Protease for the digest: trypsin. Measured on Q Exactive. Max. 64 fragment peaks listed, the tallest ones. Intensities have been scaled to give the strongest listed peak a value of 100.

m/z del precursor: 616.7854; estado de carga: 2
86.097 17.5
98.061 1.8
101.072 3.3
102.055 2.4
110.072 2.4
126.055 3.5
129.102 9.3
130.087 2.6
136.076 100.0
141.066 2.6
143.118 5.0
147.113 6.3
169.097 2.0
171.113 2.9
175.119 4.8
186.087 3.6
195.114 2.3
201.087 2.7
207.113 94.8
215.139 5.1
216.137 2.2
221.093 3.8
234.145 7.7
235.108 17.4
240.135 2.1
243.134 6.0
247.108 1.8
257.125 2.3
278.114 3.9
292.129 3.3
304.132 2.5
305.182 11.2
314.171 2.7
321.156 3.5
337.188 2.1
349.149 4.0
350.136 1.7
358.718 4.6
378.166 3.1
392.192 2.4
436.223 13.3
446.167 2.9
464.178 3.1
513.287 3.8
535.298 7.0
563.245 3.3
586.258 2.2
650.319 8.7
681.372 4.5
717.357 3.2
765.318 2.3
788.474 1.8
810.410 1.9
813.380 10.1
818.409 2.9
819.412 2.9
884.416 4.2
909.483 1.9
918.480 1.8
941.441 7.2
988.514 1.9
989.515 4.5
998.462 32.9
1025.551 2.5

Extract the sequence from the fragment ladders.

The precursor at m/z 616.7854, charge 2+, has a neutral mass of 1231.556 Da.

We read the y series from the C-terminus, starting from water plus a proton (19.018):
y1 147.113: +128.095 = K
y2 234.145: +87.032 = S
y3 305.182: +71.037 = A
y4 436.223: +131.041 = M
y6 650.319: +214.096 = a gap that may be D + V (this step gives no order)
y7 813.380: +163.061 = Y
y8 884.416: +71.036 = A
y9 941.441: +57.025 = G
y10 998.462: +57.021 = G
Final y -> MH+: 234.10 = a gap that may be A + Y, or F + S, or H + P (this step gives no order)

b ions in order from the N-terminus, measured from a proton (1.007):
b2 235.108: +234.101 = a gap that may be A + Y, or F + S, or H + P (this step gives no order)
b3 292.129: +57.021 = G
b4 349.149: +57.020 = G

Partial sequence: <234.101>GGAY<214.096>MASK.

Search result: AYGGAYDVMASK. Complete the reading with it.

234.101 = AY (calculated 234.100)
214.096 = DV (calculated 214.095)
Total: 1231.554 Da calculated, 1231.556 Da from the precursor.

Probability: 99%
Fragment matches: 147.113 -> y1; 234.145 -> y2; 305.182 -> y3; 436.223 -> y4; 650.319 -> y6; 813.380 -> y7; 884.416 -> y8; 941.441 -> y9; 998.462 -> y10; 235.108 -> b2; 292.129 -> b3; 349.149 -> b4; 129.102 -> y1-H2O; 130.087 -> y1-NH3; 216.137 -> y2-H2O; 207.113 -> a2; 321.156 -> a4; 186.087 -> internal-GGA; 221.093 -> internal-YG; 278.114 -> internal-YGG; 350.136 -> internal-AYD; 378.166 -> internal-YDV; 136.076 -> imm Y